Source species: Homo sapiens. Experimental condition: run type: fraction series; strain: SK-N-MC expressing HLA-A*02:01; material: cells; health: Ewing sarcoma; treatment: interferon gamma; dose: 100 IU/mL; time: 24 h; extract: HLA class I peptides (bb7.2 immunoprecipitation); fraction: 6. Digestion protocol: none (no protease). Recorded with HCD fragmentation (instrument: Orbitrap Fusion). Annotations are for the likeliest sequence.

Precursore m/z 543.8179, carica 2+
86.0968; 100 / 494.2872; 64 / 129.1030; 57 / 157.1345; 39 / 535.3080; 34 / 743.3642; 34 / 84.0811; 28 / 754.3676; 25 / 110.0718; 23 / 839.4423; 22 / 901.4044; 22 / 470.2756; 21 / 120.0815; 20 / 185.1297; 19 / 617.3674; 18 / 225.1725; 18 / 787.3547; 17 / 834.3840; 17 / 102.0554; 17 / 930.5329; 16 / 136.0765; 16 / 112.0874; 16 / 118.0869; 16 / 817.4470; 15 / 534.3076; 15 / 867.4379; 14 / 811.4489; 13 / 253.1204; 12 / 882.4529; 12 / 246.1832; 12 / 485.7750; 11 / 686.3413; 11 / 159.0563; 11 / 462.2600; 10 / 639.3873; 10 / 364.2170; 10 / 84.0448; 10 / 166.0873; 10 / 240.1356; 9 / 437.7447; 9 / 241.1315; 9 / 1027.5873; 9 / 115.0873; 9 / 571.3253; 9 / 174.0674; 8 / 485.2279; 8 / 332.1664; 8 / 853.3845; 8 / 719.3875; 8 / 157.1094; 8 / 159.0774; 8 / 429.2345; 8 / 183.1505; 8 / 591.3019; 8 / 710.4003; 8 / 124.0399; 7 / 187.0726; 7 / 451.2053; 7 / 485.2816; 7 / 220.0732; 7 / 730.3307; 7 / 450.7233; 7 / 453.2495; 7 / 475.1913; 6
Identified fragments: {"E-H2O immonium": 84.04, "L/I immonium": 86.10, "E immonium": 102.06, "R-NH3 immonium": 112.09, "y1": 118.09, "b6 2+": 364.22, "b4-NH3": 453.25, "b4": 470.28, "b8 2+": 485.28, "prec-NH3 2+": 535.31, "b5": 571.33, "y5": 617.37, "b6-NH3": 710.40, "y7": 817.45, "b7-NH3": 839.44, "y8": 930.53}
Suggested sequence: RLAETRELV, 99%
Elemental formula: C46H83N15O15; Precursor mass error: +1.8 ppm; Cleavages seen: 6 of 8; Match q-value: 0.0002; Protein's organism: Homo sapiens; Stretches of unproven order: A3-E4, E7-L8
Probably co-isolated: ALM[Oxidation]YESEKV/2 at m/z 543.26, with b2 185.13, y2 246.18, b3 332.17, y4 462.26, y5 591.30, y6 754.37, y7 901.40